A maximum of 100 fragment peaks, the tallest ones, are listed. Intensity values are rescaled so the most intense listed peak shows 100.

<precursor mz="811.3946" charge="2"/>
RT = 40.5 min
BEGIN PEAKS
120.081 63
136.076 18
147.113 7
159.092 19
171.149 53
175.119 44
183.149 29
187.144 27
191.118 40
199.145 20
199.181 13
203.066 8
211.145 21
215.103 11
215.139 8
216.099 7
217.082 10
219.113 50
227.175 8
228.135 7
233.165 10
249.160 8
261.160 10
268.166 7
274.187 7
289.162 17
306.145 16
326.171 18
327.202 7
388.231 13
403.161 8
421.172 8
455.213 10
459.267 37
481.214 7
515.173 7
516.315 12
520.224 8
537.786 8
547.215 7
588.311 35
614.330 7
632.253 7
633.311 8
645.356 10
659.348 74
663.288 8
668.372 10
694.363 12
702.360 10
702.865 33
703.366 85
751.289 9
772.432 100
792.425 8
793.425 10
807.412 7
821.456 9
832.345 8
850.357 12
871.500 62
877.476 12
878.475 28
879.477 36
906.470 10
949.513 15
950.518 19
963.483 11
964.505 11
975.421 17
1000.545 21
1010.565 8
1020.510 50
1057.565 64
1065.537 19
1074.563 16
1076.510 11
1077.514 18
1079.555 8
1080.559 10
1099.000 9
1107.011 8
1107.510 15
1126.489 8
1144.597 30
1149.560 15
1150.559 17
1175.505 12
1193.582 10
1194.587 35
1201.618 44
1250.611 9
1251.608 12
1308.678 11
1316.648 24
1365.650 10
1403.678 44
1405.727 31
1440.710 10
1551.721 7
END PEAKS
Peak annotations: 175.12: y(1) +R, 289.16: y(2) +N, 388.23: y(3) +V, 459.27: y(4) +A, 588.31: y(5) +E, 659.35: y(6) +A, 772.43: y(7) +L, 871.50: y(8) +V, 1000.55: y(9) +E, 1057.57: y(10) +G, 1144.60: y(11) +S, 1201.62: y(12) +G, 1316.65: y(13) +D, 1403.68: y(14) +S, 219.11: b(2) +FA, 306.15: b(3) +S, 421.17: b(4) +D, 751.29: b(8), 850.36: b(9) +V, 403.16: b(4)-18, 547.22: b(6)-18, 832.35: b(9)-18, 191.12: a(2), 203.07: int. SD, 120.08: imm. F
Hits: {"FASDGSGEVLAEAVNR": "99%"}
Chemical formula: C68H108N20O26 | Matched intensity: 43% | Backbone bonds with an ion: 14 of 15 | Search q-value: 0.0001 | Protein: Phytochrome-like protein cph2 (cph2, Q55434) | Protein positions: 49-64 | Species: Synechocystis sp. | Observed mass: 1620.775 Da

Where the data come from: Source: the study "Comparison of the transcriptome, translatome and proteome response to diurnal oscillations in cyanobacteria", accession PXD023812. Material from Synechocystis sp. PCC 6803 substr. GT-I was analysed. Recorded for this sample: strain: PCC 6803 substrain GT-I; material: cells; medium: BG-11; setting: turbidostat photobioreactor, artificial day-night light regime, 7% CO2. The protein sample was treated with trypsin for digestion. Instrument: Q Exactive HF, HCD.